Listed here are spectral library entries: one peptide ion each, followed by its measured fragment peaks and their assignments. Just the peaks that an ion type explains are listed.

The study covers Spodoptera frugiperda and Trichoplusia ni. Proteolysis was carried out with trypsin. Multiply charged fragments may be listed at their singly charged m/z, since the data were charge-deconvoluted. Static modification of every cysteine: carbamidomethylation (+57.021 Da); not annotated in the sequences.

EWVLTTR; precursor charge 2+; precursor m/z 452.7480
```text
158.093=0.015 y1-17
159.092=0.028 W immonium
175.120=0.108 y1
185.165=0.064 internal VL-28
203.103=0.015 internal TT
213.160=0.032 internal VL
215.140=0.015 internal LT
258.160=0.019 y2-18
259.140=0.054 y2-17
276.167=0.101 y2
286.183=0.015 y5-18^2
288.135=0.236 a2
298.119=0.215 b2-18
316.129=0.094 b2
359.204=0.011 y3-18
360.188=0.053 y3-17
377.215=0.563 y3
397.187=0.089 b3-18
472.289=0.052 y4-18
473.277=0.030 y4-17
490.299=1.000 y4
571.356=0.031 y5-18
572.342=0.022 y5-17
589.368=0.886 y5
758.422=0.018 y6-17
775.446=0.036 y6
```
Probability correct: 0.99

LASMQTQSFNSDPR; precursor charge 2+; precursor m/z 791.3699
```text
157.134=0.021 a2
175.119=0.026 y1
185.129=0.042 b2
254.152=0.036 b3-18
272.172=1.000 y2
822.376=0.149 y7
950.432=0.043 y8
1179.529=0.090 y10
```
Probability correct: 0.99

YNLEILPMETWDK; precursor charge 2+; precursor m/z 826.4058
```text
136.076=0.348 Y immonium
228.133=0.060 internal NL
243.135=0.072 internal LE
261.088=0.053 b2-17
262.139=0.051 y2
278.114=0.469 b2
356.217=0.046 internal LEI
358.144=0.084 internal PME
391.198=0.166 b3
448.219=0.047 y3
459.195=0.043 internal PMET
520.241=0.075 b4
549.272=0.166 y4
906.404=1.000 y7
1019.489=0.323 y8
1132.576=0.143 y9
1261.609=0.193 y10
```
Probability correct: 0.99

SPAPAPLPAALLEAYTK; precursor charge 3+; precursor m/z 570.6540
```text
129.102=0.026 y1-18
130.087=0.026 y1-17
136.076=0.074 Y immonium
141.102=0.118 internal PA-28
147.113=0.103 y1
169.098=0.228 internal PA
183.150=0.200 internal PL-28
185.092=0.099 b2
211.145=0.082 internal PL
230.150=0.031 y2-18
240.135=0.186 internal APA
243.135=0.030 internal LE
248.161=0.208 y2
256.130=0.090 b3
266.151=0.040 internal PAP
282.180=0.028 internal APL
314.172=0.037 internal LEA
337.187=0.080 internal PAPA
379.235=0.203 internal PAPL
411.225=0.133 y3
424.220=0.395 b5
482.259=0.248 y4
521.274=0.103 b6
547.327=0.046 internal PAPAPL
606.365=0.113 a7
611.306=0.481 y5
616.344=0.037 b7-18
634.357=1.000 b7
724.390=0.772 y6
802.445=0.253 b9
837.474=0.472 y7
855.471=0.039 b10-18
873.480=0.498 b10
908.512=0.585 y8
979.548=0.363 y9
986.563=0.199 b11
1076.601=0.406 y10
```
Probability correct: 0.95